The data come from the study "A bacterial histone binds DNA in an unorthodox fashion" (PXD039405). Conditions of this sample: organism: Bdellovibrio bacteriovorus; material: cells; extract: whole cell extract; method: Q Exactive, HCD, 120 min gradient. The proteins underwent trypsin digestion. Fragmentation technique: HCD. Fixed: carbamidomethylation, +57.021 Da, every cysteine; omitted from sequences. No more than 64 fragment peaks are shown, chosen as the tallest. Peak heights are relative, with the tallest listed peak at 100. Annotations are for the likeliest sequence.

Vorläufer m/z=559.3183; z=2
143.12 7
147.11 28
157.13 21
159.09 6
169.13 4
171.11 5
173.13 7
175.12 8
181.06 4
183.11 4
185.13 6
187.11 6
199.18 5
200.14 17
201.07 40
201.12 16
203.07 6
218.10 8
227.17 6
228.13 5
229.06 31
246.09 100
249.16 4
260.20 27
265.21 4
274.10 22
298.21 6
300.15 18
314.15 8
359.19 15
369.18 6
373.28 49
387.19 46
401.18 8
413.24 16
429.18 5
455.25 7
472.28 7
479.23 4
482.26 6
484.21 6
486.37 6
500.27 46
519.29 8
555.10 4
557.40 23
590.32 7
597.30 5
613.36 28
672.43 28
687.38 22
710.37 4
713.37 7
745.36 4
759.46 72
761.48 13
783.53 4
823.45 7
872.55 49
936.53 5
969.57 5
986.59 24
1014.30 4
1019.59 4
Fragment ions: 147.11 = y1, 260.20 = y2, 373.28 = y3, 486.37 = y4, 557.40 = y5, 672.43 = y6, 759.46 = y7, 872.55 = y8, 986.59 = y9, 246.09 = b2, 745.36 = b7, 969.57 = y9-NH3, 229.06 = b2-NH3, 429.18 = b4-NH3, 218.10 = a2, 157.13 = int(AI-CO), 173.13 = int(LS-CO), 183.11 = int(LS-H2O), 185.13 = int(AI), 199.18 = int(IL-CO), 200.14 = int(NL-CO), 201.12 = int(LS), 203.07 = int(SD), 227.17 = int(IL), 228.13 = int(NL), 274.10 = int(SDA), 298.21 = int(AIL), 300.15 = int(DAI), 387.19 = int(LSDA), 413.24 = int(DAIL)
Best candidate: MNLSDAILIK, firm, 99%
Mods: none; Molecular formula: C49H88N12O15S; Calculated monoisotopic mass: 1116.6213 Da; Error: +0.7 ppm; Matched intensity: 67%; Protein: Probable nicotinate-nucleotide pyrophosphorylase [carboxylating] (B9G79_05505, A0A1Z3N6E7); Residues the ladder does not order: none